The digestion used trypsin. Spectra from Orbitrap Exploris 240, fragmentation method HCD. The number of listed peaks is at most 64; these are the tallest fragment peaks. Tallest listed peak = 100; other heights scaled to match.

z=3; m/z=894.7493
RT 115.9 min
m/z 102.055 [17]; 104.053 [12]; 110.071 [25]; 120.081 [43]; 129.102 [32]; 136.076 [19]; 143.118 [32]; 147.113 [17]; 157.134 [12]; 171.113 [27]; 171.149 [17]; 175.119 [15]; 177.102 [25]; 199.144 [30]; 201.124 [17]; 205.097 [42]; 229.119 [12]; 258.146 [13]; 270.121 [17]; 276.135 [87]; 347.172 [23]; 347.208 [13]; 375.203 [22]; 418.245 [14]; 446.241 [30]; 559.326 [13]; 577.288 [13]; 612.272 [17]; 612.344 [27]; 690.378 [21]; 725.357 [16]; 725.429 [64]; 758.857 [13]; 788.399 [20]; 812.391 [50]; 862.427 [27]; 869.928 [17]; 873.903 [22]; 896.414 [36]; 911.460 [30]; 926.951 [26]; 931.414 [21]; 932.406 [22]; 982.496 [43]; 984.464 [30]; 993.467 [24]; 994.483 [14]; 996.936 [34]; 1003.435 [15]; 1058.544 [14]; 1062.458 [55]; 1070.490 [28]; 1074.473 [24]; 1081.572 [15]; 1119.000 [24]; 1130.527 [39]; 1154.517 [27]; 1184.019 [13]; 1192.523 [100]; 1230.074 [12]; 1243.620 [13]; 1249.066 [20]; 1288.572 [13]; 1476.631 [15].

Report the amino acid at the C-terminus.
K = lysine.

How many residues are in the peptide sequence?
Residue count: 27.

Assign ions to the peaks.
147.11: y1
862.43: y10
993.47: y11
1130.53: y12
1243.62: y13
758.86: y16^2
873.90: y18^2
931.41: y19^2
1062.46: y21^2
1119.00: y22^2
1154.52: y23^2
205.10: b2
276.14: b3
375.20: b4
446.24: b5
559.33: b6
996.94: b19^2
129.10: y1-H2O
201.12: y2-NH3
177.10: a2
347.21: a4
418.25: a5
143.12: internal AV-CO
171.11: internal AV
229.12: internal DL
102.06: imm(E)
104.05: imm(M)
110.07: imm(H)
120.08: imm(F)

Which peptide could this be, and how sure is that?
GFAVAIMMDTEGSEIHMGDLGGASSAK, confident, 99%

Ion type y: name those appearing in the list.
y1, y10, y11, y12, y13, y16, y18, y19, y21, y22 and y23.